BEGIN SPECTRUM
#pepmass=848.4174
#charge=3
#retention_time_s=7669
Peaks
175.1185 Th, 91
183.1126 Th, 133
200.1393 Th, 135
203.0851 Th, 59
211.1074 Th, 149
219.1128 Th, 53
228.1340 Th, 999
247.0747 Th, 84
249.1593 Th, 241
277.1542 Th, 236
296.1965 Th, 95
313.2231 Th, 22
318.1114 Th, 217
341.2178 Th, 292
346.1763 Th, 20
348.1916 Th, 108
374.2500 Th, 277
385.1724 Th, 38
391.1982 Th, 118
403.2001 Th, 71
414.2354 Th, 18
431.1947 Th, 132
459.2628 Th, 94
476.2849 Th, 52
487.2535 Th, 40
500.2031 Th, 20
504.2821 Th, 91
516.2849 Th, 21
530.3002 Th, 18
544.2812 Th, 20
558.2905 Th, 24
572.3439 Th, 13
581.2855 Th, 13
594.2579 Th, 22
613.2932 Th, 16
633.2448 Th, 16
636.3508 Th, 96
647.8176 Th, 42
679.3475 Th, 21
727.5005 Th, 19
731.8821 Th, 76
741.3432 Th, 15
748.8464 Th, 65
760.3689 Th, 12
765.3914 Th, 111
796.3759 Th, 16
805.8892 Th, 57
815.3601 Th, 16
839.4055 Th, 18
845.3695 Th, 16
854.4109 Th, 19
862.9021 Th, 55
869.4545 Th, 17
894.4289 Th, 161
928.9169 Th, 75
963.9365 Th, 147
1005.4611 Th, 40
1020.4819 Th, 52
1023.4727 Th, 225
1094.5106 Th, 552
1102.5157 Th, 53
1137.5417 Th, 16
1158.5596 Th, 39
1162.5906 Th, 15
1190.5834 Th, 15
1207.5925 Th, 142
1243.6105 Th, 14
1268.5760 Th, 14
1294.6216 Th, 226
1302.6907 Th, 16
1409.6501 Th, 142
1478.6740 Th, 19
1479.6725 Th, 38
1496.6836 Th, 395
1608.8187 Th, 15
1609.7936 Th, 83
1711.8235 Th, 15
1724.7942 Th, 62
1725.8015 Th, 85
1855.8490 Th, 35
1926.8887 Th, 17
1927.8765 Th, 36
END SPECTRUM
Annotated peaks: 175.1185 -> y1; 200.1393 -> a2; 203.0851 -> AM internal; 211.1074 -> b2-NH3; 228.1340 -> b2; 247.0747 -> MD internal; 249.1593 -> IY-CO internal; 277.1542 -> IY internal; 313.2231 -> a3; 318.1114 -> AMD internal; 341.2178 -> b3; 348.1916 -> YIA internal; 374.2500 -> y3; 391.1982 -> NIY internal; 431.1947 -> IAMD internal; 476.2849 -> a4; 487.2535 -> b4-NH3; 504.2821 -> b4; 636.3508 -> y5; 647.8176 -> y11(2+); 748.8464 -> y13(2+); 765.3914 -> y6; 796.3759 -> y14-H2O(2+); 862.9021 -> y15(2+); 894.4289 -> y7; 963.9365 -> y17(2+); 1005.4611 -> y8-H2O; 1020.4819 -> y18(2+); 1023.4727 -> y8; 1094.5106 -> y9; 1158.5596 -> y20(2+); 1207.5925 -> y10; 1294.6216 -> y11; 1409.6501 -> y12; 1478.6740 -> y13-H2O; 1479.6725 -> y13-NH3; 1496.6836 -> y13; 1724.7942 -> y15; 1725.8015 -> y15 13C; 1855.8490 -> y16; 1926.8887 -> y17; 1927.8765 -> y17 13C
Best match: LNIYIAMDISDSIAEEEFDKAR
Probability correct: 0.99
Molecular formula: C111H175N27O39S | Mass error: +1.7 ppm | Share of listed intensity explained: 82% | Cleavages seen: 17 of 21 | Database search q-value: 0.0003 | Taxon: Salmo salar | Order not fixed by the main ion series: L1-N2, D8-I9, F18-D19, K20-A21

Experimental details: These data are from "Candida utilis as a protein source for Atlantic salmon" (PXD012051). Source organism: Salmo salar. The sample: material: blood plasma. The enzyme used for digestion was trypsin. Acquisition was done on Q Exactive.